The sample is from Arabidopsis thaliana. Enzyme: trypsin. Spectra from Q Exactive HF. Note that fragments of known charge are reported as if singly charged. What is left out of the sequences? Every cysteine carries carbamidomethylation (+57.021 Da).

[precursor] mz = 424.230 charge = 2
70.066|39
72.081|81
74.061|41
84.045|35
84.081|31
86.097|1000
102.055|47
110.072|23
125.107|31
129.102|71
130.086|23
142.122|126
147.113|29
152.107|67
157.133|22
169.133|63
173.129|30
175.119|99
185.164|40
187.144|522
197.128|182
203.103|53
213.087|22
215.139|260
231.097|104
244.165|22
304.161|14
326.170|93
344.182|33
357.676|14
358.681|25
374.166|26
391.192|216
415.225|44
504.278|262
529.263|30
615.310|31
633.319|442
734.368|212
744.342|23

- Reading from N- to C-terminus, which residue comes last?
  Residue: arginine (R).

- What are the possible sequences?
  #1 LTEISER (99%)

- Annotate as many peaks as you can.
  74.061 (imm T) | 84.045 (imm E-H2O) | 86.097 (imm L/I) | 102.055 (imm E) | 175.119 (y1) | 187.144 (a2) | 197.128 (b2-H2O) | 203.103 (TE-CO internal) | 213.087 (TE-H2O internal) | 215.139 (b2) | 231.097 (TE internal) | 304.161 (y2) | 326.170 (b3-H2O) | 344.182 (b3) | 358.681 (y6-H2O^2) | 374.166 (y3-NH3) | 391.192 (y3) | 415.225 (precursor-H2O^2) | 504.278 (y4) | 615.310 (y5-H2O) | 633.319 (y5) | 734.368 (y6)

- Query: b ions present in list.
  b2 and b3.